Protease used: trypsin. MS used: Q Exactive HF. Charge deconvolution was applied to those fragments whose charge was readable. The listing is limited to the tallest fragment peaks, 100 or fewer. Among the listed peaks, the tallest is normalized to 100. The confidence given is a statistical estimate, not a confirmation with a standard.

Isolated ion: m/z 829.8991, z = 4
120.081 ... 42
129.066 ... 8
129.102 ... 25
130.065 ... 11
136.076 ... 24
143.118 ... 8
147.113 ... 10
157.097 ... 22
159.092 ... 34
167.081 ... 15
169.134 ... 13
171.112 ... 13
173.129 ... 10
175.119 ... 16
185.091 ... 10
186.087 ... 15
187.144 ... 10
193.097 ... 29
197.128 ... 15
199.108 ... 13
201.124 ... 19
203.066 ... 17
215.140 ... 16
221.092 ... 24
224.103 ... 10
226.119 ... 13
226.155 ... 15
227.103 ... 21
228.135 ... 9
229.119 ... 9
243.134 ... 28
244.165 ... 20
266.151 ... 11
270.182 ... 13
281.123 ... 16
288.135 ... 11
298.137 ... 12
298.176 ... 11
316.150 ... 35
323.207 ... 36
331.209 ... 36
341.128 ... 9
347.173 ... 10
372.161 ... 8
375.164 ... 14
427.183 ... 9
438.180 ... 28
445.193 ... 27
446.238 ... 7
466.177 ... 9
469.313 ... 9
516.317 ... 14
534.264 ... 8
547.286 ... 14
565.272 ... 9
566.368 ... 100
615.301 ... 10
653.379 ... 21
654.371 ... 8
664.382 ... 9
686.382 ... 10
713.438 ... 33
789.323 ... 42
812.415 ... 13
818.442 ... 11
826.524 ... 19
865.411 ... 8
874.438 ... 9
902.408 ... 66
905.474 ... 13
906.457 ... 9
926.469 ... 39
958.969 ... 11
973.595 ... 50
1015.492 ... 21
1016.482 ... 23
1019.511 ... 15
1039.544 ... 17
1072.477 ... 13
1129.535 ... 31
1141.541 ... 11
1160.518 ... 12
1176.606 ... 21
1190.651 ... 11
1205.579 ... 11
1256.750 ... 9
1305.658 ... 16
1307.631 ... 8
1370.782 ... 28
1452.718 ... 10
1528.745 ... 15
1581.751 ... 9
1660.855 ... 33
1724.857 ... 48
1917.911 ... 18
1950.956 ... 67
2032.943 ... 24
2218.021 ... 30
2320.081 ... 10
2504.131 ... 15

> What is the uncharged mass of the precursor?
It comes to 3315.567 Da, via (m/z − 1.00728) × 4.

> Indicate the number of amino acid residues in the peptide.
30 amino acid residues.

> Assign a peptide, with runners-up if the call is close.
SDLEIGVVGQTWDSTFEFEHLGTDHGALQK (very high, 99%)

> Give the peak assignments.
| m/z | ion |
|---|---|
| 120.081 | immonium F |
| 926.469 | y9+ |
| 316.150 | b3+ |
| 159.092 | immonium W |
| 2218.021 | y19+ |
| 445.193 | b4+ |
| 129.102 | y1-H2O+ |
| 1016.482 | y18++ |
| 653.379 | y6+ |
| 1176.606 | y11+ |
| 1039.544 | y10+ |
| 203.066 | b2+ |
| 1305.658 | y12+ |
| 2504.131 | y22+ |
| 516.317 | y5+ |
| 270.182 | IGV internal |
| 298.137 | b3-H2O+ |
| 958.969 | y17++ |
| 615.301 | b6+ |
| 147.113 | y1+ |
| 1452.718 | y13+ |
| 1581.751 | y14+ |
| 427.183 | b4-H2O+ |